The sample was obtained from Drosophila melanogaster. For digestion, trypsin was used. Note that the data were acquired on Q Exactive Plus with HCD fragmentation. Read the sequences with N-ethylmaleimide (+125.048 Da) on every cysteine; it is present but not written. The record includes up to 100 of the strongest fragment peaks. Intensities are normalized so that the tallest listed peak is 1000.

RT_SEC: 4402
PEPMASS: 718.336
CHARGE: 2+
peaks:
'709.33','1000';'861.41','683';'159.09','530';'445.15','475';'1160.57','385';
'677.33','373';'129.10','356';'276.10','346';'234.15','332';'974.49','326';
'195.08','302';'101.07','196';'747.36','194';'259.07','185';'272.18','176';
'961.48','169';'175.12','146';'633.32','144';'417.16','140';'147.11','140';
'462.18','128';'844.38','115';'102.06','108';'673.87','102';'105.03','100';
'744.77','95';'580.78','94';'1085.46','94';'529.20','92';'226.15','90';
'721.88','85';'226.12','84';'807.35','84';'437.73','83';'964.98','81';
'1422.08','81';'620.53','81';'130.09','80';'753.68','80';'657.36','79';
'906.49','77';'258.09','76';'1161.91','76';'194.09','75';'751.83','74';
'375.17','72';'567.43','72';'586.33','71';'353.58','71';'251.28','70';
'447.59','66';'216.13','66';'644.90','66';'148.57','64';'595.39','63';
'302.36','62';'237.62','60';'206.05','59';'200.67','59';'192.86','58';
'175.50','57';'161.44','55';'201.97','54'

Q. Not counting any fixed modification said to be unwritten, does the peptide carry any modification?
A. Yes. Present: oxidation on M2.

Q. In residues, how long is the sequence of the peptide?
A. Its length is 12 residues.

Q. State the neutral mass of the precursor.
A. Neutral mass = 2 × (m/z − 1.00728) = 1434.657 Da.

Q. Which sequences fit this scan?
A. QM(ox)WINNGNEVSK 99%

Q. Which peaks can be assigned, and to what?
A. 101.07 is a1, 102.06 is E immonium, 129.10 is y1-18, 130.09 is y1-17, 147.11 is y1, 159.09 is W immonium, 216.13 is y2-18, 234.15 is y2, 258.09 is b2-18, 259.07 is b2-17, 276.10 is b2, 445.15 is b3-17, 462.18 is b3, 580.78 is y10^2, 633.32 is y6, 709.33 is prec-18^2, 747.36 is y7, 844.38 is y8-17, 861.41 is y8, 974.49 is y9, 1160.57 is y10

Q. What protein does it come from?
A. phosphoinositide 5-phosphatase (Synj, Q5U0V7), residues 440 to 451.

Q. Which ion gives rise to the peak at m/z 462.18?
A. The m/z 462.18 peak is b3, meaning the first 3 residues (QMW), charge 1+.

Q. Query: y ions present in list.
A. y1, y2, y6, y7, y8, y9 and y10.